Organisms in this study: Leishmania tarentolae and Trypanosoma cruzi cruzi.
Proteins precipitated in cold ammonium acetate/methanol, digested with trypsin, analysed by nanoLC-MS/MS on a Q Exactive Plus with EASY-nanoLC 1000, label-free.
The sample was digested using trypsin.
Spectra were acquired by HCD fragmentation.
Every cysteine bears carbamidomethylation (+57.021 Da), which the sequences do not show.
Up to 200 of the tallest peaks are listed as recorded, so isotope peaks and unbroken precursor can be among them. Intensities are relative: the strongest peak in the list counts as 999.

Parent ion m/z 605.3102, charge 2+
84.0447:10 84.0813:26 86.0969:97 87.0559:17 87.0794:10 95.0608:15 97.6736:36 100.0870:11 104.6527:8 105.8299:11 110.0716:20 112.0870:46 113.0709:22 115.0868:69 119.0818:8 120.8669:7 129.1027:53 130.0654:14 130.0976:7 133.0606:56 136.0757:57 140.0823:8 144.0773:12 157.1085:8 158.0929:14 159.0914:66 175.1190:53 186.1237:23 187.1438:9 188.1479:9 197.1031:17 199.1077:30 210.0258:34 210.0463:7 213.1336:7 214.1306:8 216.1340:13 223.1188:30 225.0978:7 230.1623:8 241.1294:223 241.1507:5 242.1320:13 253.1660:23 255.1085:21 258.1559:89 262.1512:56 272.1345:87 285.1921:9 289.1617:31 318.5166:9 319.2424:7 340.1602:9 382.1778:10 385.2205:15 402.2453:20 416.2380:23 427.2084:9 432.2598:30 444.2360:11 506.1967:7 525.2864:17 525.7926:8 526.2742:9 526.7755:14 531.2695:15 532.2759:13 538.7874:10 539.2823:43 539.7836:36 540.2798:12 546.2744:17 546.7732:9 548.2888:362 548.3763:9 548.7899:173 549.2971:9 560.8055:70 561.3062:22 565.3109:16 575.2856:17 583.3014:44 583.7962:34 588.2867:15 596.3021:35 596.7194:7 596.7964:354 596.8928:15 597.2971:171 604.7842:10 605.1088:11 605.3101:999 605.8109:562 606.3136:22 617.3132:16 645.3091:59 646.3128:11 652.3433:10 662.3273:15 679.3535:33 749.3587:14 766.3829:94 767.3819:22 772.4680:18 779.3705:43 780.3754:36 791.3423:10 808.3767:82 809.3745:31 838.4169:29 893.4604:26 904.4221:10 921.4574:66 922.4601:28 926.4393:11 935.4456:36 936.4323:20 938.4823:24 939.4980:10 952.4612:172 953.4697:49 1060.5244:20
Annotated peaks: 133.06 y1 +N; 289.16 y2 +R; 402.25 y3 +L; 565.31 y4 +Y; 679.35 y5 +N; 766.38 y6 +S; 952.46 y7 +W; 258.16 b2 +TR; 444.24 b3 +W; 531.27 b4 +S; 645.31 b5 +N; 808.38 b6 +Y; 921.46 b7 +L; 539.28 b8^2 +R; 272.13 y2-17; 385.22 y3-17; 662.33 y5-17; 749.36 y6-17; 546.27 y8-17^2; 241.13 b2-17; 427.21 b3-17; 791.34 b6-17; 904.42 b7-17; 1060.52 b8-17; 230.16 a2; 416.24 a3; 617.31 a5; 780.38 a6; 893.46 a7; 596.30 precursor-18^2; 596.80 precursor-17^2; 605.31 precursor^2; 86.10 imm. L/I; 87.06 imm. N; 112.09 imm. R-17; 136.08 imm. Y; 159.09 imm. W; 242.13 b2-17 iso1; 539.78 b8^2 iso1; 546.77 y8-17^2 iso1; 597.30 precursor-17^2 iso1; 605.81 precursor^2 iso1; 606.31 precursor^2 iso2; 646.31 b5 iso1; 767.38 y6 iso1; 809.37 b6 iso1; 922.46 b7 iso1; 953.47 y7 iso1
Candidate peptides:
#1 TRWSNYLRN (prob. 0.99)
PTMs: none; Mass error: +0.7 ppm; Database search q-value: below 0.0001; From protein: Ribosomal protein S6 (LtaPh_3404400, A0A640KX95); Protein's organism: Leishmania tarentolae; Observed mass: 1208.606 Da; Stretches of unproven order: T1-R2